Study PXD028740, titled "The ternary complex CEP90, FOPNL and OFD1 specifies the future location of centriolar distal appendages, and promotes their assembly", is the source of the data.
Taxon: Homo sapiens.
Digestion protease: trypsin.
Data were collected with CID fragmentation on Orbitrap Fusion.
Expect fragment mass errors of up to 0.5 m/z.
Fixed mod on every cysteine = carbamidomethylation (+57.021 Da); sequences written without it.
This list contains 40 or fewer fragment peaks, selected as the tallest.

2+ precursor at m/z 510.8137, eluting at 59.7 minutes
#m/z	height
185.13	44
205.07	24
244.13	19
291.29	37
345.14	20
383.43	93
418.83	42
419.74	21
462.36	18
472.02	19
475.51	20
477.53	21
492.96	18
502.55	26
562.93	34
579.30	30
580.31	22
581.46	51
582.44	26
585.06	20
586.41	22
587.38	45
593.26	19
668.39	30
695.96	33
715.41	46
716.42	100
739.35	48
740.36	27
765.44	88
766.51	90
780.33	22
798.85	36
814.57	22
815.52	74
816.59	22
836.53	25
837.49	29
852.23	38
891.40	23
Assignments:
mz,ion
185.13,b2
291.29,y5^2+
383.43,y7^2+
418.83,y8^2+
475.51,y9^2+
581.46,y5
668.39,y6
765.44,y7
836.53,y8
Putative IDs:
1) ALAPSPVIPR (prob. 0.99)
Precursor mass error: +0.1 ppm
Explained intensity: 30%
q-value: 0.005
Measured neutral mass: 1019.613 Da
Specificity: one end was not made by the enzyme
Order taken from the database: P6-R10